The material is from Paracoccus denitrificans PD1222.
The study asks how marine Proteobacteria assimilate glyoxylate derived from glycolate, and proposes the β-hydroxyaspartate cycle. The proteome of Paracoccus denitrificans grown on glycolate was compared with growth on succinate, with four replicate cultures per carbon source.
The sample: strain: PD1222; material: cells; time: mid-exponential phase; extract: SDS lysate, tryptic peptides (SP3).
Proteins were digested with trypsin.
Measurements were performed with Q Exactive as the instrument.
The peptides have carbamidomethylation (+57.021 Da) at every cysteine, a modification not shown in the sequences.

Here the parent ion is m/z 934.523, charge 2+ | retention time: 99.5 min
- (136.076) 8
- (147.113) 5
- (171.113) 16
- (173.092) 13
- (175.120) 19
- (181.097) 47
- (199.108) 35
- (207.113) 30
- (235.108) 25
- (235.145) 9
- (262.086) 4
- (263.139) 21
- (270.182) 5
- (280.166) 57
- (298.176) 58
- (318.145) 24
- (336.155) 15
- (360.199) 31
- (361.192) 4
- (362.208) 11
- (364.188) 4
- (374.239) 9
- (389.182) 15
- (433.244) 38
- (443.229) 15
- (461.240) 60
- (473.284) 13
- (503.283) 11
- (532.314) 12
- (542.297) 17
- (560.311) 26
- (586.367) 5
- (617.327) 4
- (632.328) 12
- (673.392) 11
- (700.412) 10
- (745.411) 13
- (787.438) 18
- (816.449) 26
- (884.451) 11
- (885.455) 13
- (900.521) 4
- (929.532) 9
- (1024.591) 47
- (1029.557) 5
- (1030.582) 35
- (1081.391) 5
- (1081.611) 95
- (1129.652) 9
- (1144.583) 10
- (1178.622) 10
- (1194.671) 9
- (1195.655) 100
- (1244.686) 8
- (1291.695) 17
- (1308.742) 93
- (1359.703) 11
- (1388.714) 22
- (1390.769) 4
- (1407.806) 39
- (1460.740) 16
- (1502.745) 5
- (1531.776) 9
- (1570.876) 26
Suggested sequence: PTVYVLNGPNLNLLGQR (0.99)
Modifications: none
Elemental formula: C84H138N24O24
Cleavages seen: 12 of 16
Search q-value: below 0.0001
Taxon: Paracoccus denitrificans
Observed mass: 1867.031 Da
Fragment ions: 175.120 y1; 360.199 y3; 473.284 y4; 586.367 y5; 700.412 y6; 1024.591 y9; 1081.611 y10; 1195.655 y11; 1308.742 y12; 1407.806 y13; 1570.876 y14; 199.108 b2; 298.176 b3; 461.240 b4; 560.311 b5; 673.392 b6; 787.438 b7; 1178.622 y11-NH3; 181.097 b2-H2O; 280.166 b3-H2O; 443.229 b4-H2O; 542.297 b5-H2O; 171.113 a2; 270.182 a3; 433.244 a4; 532.314 a5; 235.145 VY-CO internal; 263.139 VY internal; 362.208 VYV internal; 364.188 TVY internal; 136.076 immonium Y
Looks chimeric with: SFTATDDVTLAIEEGAVK, 2+, precursor 933.97. Ions: 147.113 y1; 235.108 b2; 336.155 b3; 374.239 y4; 503.283 y5; 632.328 y6; 745.411 y7; 816.449 y8; 929.532 y9; 1030.582 y10; 1129.652 y11; 1359.703 y13